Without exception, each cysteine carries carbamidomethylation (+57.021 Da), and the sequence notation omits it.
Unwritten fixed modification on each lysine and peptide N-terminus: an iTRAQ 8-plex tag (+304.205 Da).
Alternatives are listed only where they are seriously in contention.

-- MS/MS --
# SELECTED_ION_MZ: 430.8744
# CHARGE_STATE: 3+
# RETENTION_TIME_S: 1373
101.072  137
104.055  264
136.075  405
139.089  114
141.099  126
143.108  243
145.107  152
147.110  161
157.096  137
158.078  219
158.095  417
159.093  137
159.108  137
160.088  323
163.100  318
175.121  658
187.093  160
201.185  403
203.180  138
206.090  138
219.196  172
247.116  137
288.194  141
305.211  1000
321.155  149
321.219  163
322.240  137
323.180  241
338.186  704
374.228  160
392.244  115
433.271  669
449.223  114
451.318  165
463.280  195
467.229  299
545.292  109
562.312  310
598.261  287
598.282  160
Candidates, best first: {"QEMMEYR": 0.99}
Modified residues: only the fixed ones; Formula: C47[13C]7H87N14[15N]O17S2; Monoisotopic mass: 1289.6051 Da; Intensity explained: 54%; Bond coverage: 6 of 6; Neutral mass: 1289.601 Da; Stretches of unproven order: none
Explained peaks: 101.072 [imm Q], 104.055 [imm M], 136.075 [imm Y], 158.095 [y1-NH3], 175.121 [y1], 305.211 [whole tag], 321.155 [y2-NH3], 338.186 [y2], 433.271 [b1], 449.223 [y3-H2O], 467.229 [y3], 545.292 [b2-NH3], 562.312 [b2], 598.261 [y4]

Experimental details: Biological source: Felis catus. The digest was prepared with trypsin. Spectra were acquired on TripleTOF 5600.